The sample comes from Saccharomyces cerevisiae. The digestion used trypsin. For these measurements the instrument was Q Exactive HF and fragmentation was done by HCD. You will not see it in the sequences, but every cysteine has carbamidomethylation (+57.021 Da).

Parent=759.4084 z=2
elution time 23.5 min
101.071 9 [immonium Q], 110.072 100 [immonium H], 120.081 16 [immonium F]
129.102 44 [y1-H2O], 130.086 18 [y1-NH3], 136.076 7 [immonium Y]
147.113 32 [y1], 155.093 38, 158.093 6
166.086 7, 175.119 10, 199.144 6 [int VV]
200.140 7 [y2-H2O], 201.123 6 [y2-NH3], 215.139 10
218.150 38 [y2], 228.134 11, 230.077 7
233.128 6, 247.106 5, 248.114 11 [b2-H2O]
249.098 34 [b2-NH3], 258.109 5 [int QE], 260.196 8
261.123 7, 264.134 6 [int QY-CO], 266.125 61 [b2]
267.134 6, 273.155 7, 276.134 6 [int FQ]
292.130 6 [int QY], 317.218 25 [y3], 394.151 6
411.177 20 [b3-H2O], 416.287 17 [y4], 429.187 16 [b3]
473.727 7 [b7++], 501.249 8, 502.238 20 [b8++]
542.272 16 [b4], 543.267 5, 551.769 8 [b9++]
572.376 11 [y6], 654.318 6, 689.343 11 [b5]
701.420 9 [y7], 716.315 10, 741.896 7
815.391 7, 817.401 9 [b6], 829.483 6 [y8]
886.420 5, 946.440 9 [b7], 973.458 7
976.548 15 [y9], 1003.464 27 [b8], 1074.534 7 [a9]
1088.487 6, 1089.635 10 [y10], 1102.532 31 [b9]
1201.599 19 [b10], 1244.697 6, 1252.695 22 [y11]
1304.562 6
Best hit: HQYLFQEGVVVAK, almost certain, 99%
Mods: none; Elemental formula: C71H108N18O19; Calculated monoisotopic mass: 1516.8038 Da; Mass error: -1.0 ppm; Intensity explained: 78%; Residues whose order the peaks leave open: H1-Q2